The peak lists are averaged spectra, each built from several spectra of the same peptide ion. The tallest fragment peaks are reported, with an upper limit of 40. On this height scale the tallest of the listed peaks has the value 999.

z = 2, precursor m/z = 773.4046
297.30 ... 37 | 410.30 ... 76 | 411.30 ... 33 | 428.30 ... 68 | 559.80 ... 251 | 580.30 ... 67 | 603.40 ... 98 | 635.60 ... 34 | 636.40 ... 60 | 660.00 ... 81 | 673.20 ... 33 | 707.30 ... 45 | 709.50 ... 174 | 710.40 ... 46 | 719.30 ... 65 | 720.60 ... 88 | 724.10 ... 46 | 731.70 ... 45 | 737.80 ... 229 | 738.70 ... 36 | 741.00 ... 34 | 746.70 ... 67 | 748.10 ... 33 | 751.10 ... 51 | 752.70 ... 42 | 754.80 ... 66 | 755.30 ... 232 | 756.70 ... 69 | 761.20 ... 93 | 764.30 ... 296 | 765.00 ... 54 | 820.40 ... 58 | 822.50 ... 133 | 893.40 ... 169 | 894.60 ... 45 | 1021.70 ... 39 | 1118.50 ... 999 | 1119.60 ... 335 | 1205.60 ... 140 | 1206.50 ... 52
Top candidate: LNLSPGAAIENQYR 0.99
Modified residues: none
Elemental formula: C67H108N20O22
Theoretical neutral mass: 1544.7947 Da
Matched intensity: 70%
Bond coverage: 8 of 13
Species: Schizosaccharomyces pombe
Order not fixed by the main ion series: L1-N2, G6-A7, N11-R14
Fragment ions:
mz,ion
580.30,y4+
709.50,y5+
822.50,y6+
893.40,y7+
1021.70,y9+
1118.50,y10+
559.80,y10++
1205.60,y11+
603.40,y11++
660.00,y12++
428.30,b4+
410.30,b4-H2O+
636.40,b7-NH3+
707.30,b8-NH3+
820.40,b9-NH3+
764.30,prec-H2O++
710.40,y5+ M+1
894.60,y7+ M+1
1119.60,y10+ M+1
1206.50,y11+ M+1

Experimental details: Sample organism: Schizosaccharomyces pombe. How were the ions fragmented? By CID. Fragments were measured at unit resolution, so match them within 0.5 m/z.